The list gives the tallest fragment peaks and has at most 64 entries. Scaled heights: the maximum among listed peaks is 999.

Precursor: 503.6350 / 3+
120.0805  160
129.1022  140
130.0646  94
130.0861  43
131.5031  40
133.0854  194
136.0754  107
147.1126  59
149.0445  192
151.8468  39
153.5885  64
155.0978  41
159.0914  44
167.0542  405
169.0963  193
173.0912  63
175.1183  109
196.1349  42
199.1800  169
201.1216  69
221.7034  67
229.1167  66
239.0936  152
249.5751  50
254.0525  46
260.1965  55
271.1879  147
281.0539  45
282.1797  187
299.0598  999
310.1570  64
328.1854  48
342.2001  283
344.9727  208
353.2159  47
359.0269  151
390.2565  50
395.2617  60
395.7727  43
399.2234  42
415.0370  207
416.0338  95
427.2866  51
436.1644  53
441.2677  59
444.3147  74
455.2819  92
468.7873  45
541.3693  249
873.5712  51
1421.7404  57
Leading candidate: IIDLVAEDVPALLK (fairly confident, 90%)
Precursor mass error: -2.0 ppm
Intensity explained: 22%
Bond coverage: 6 of 13
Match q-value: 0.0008
From protein: Membrane-bound serine protease (NITMOv2_0376, A0A0K2G882)
Residues whose order the peaks leave open: I1-D3, V5-V9, A11-L12
Interpreted peaks: 129.1022 -> y1-H2O, 130.0861 -> y1-NH3, 147.1126 -> y1, 199.1800 -> a2, 260.1965 -> y2, 271.1879 -> y5^2, 342.2001 -> b3, 427.2866 -> y4-NH3, 444.3147 -> y4, 455.2819 -> b4, 541.3693 -> y5

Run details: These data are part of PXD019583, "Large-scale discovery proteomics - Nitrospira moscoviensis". The sample was sourced from Nitrospira moscoviensis. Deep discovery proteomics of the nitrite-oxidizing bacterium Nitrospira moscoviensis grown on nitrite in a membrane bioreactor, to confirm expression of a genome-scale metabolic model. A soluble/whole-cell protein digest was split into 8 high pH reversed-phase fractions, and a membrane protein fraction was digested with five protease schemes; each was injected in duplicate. Sample details: run type: fraction series; strain: M-1; genome: NZ_CP011801.1; material: cells; medium: NOB mineral salts medium with nitrite; setting: membrane bioreactor, steady state; extract: soluble protein fraction, high pH reversed-phase fractionated; fraction: high pH fraction 6. Cleaved with trypsin. Spectrometer: Q Exactive.